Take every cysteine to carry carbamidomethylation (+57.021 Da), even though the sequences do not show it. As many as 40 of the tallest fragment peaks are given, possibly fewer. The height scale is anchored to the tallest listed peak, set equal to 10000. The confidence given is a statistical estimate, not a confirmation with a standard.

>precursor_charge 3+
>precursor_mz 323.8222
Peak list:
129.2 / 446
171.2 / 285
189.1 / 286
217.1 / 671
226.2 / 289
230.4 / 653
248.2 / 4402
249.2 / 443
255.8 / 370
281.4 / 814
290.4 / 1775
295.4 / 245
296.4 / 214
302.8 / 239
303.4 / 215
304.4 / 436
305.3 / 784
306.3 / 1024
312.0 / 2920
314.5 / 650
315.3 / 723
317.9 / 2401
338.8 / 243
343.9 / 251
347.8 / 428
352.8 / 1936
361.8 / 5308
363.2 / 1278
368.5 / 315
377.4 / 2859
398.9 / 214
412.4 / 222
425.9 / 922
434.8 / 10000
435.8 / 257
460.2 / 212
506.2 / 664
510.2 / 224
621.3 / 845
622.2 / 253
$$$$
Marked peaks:
129.2,y1-H2O
189.1,a2
217.1,b2
248.2,y2
255.8,y4(2+)
290.4,y7(3+)
317.9,precursor-H2O(3+)
352.8,b6-H2O(2+)
361.8,b6(2+)
363.2,y3
377.4,y6(2+)
412.4,b7(2+)
425.9,y7-H2O(2+)
434.8,y7(2+)
460.2,b4
510.2,y4
Plausible peptides:
  TDKDFDTK: very strong
Modifications: none | Chemical formula: C41H64N10O17 | Theoretical neutral mass: 968.4451 Da | Bond coverage: 6 of 7 | Observed mass: 968.445 Da | Residues the ladder does not order: K3-D4

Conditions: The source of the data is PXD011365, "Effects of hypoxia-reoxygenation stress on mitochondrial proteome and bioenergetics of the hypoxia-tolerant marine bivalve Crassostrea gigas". The sample material stems from Magallana gigas. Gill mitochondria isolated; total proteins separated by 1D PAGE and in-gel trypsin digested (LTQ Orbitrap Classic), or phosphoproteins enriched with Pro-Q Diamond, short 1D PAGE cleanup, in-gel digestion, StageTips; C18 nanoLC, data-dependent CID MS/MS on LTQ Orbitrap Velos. The protein sample was treated with trypsin for digestion. MS2 resolution: low (0.5 m/z tolerance).